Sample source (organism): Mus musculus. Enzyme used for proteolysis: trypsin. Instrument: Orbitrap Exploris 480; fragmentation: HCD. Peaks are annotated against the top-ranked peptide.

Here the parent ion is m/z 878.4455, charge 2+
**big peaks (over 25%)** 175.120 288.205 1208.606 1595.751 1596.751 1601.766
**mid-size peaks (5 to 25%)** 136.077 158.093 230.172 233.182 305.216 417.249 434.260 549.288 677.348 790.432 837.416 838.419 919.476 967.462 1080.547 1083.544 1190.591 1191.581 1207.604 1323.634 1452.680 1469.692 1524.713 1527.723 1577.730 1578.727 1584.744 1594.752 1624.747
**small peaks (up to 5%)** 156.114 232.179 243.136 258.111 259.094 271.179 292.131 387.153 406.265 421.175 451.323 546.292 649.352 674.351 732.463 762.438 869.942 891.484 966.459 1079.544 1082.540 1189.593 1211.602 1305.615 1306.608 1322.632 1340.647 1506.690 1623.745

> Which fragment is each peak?
136.077 → imm(Y)
158.093 → y1-NH3
175.120 → y1
271.179 → y2-NH3
288.205 → y2
305.216 → intact tag
387.153 → internal QEE
406.265 → a1
417.249 → y3
421.175 → internal EYQ
434.260 → b1
546.292 → y4
549.288 → b2
649.352 → a3
674.351 → y5
677.348 → b3
762.438 → a4
790.432 → b4
837.416 → y6
891.484 → a5
919.476 → b5
966.459 → y7
967.462 → y7+i
1079.544 → y8
1082.540 → b6
1189.593 → y9-H2O
1207.604 → y9
1305.615 → y10-NH3
1306.608 → y10-NH3+i
1322.632 → y10

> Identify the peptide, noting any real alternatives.
[TMTpro]-EDQLEYQEELR
Match confidence: high
Close rivals: none close

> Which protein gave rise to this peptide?
Dedicator of cytokinesis protein 10 (Dock10, Q8BZN6), residues 2121 to 2131.

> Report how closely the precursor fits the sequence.
The mass error is +6.7 ppm, as the calculated m/z is 878.4397.

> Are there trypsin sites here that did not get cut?
The peptide contains none.